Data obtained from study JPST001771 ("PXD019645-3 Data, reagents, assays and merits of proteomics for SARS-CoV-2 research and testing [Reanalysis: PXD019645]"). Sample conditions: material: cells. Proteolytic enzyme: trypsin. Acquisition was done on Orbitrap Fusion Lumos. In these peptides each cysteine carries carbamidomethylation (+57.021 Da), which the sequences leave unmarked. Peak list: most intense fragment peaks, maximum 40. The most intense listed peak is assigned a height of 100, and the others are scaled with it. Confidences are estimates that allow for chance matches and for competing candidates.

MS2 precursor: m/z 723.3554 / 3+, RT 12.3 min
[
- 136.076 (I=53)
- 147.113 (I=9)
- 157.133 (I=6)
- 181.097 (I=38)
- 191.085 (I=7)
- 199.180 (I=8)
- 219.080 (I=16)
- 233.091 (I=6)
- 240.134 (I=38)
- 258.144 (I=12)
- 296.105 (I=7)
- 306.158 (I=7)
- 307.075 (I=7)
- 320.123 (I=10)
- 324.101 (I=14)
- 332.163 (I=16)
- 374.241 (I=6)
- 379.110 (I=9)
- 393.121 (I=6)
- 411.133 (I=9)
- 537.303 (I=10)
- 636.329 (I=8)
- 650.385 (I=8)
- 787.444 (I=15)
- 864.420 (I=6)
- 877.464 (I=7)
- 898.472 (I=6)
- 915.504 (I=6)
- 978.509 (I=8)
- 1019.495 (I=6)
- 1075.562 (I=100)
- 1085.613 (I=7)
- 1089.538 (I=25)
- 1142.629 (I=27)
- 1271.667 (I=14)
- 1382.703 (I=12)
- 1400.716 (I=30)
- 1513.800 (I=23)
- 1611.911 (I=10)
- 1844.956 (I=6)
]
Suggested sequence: YCSMLIEEGGLQHLYNIK (99%)
Modified residues: only the fixed ones | Chemical formula: C96H150N24O29S2 | Theoretical neutral mass: 2167.0442 Da | Precursor error: +0.1 ppm | Intensity explained: 51% | Backbone bonds with an ion: 13 of 17 | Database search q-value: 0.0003
Fragment matches:
136.076,Imm-Y
147.113,y1
191.085,SM-28 internal
219.080,SM internal
296.105,a2
324.101,b2
332.163,SML internal
374.241,y3
379.110,CSM internal
393.121,b3-18
411.133,b3
537.303,y4
650.385,y5
787.444,y6
898.472,y7-17
915.504,y7
1085.613,y9
1142.629,y10
1271.667,y11
1382.703,y12-18
1400.716,y12
1513.800,y13
1844.956,y16